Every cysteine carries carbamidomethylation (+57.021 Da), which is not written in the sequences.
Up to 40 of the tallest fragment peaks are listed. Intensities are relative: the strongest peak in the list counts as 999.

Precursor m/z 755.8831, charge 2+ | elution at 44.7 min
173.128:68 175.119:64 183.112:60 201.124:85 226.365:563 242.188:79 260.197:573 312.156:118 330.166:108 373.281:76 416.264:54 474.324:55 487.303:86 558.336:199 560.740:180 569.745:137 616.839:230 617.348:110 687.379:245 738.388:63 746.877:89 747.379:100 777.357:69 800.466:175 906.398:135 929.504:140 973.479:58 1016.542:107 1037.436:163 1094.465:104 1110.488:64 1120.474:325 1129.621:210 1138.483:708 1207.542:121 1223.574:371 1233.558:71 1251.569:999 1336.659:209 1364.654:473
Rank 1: YDNLRDEMTIIK
Probability correct: 99%
Chemical formula: C65H107N17O22S; Calculated mass: 1509.7497 Da; Protein match: Unconventional myosin-Vb (MYO5B, Q9ULV0); Organism: Homo sapiens; Neutral mass: 1509.752 Da
Ion assignments:
260.197: y2
373.281: y3
474.324: y4
616.839: y10^2+
777.357: b6
906.398: b7
1037.436: b8
1138.483: b9
569.745: b9^2+
1251.569: b10
1364.654: b11
242.188: y2-H2O
1120.474: b9-H2O
560.740: b9-H2O^2+
1233.558: b10-H2O
1110.488: a9
1223.574: a10
1336.659: a11
746.877: p-H2O^2+
747.379: p-H2O^2+ isotope

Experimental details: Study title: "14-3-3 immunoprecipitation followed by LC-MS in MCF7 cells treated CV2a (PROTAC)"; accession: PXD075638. The biological source of the sample is Homo sapiens. Experimental condition: strain: MCF7; material: cells; extract: pan-14-3-3 immunoprecipitation. Protein digestion was performed with trypsin. Acquisition: HCD on Orbitrap Exploris 480.